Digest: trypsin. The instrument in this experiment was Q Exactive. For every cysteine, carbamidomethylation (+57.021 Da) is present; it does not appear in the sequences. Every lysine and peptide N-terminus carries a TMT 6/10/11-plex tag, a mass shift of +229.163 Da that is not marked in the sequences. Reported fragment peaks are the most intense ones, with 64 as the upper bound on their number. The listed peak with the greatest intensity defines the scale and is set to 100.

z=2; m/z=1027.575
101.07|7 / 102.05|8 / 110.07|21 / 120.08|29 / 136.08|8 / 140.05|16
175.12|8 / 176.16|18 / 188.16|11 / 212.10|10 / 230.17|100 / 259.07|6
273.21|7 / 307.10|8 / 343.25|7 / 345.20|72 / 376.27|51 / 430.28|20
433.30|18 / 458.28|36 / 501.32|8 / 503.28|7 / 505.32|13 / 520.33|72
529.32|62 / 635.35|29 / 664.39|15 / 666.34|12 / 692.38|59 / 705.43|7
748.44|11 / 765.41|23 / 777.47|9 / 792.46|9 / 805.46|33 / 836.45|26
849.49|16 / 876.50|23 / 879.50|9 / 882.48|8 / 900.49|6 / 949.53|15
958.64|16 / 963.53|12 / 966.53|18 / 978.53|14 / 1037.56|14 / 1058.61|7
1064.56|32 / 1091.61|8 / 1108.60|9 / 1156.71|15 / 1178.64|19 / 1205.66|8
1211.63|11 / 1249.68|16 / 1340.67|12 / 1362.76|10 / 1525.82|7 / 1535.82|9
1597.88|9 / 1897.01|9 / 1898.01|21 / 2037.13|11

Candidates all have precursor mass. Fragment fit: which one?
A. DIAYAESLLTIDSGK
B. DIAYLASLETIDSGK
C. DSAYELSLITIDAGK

Candidate B, DIAYLASLETIDSGK.

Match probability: 99%
Peak assignments:
  230.17 intact tag
  345.20 b1
  520.33 y3
  529.32 b3
  692.38 b4
  376.27 y1
  458.28 b2
  805.46 b5
  635.35 y4
  876.50 b6
  430.28 a2
  1178.64 y9
  433.30 y2
  1249.68 y10
  849.49 y6
  664.39 a4
  978.53 y7
  963.53 b7
  748.44 y5
  1362.76 y11
  777.47 a5
  1091.61 y8
  102.05 imm(E)
  1205.66 b9
  136.08 imm(Y)
  501.32 a3
  1525.82 y12
  1058.61 b8-H2O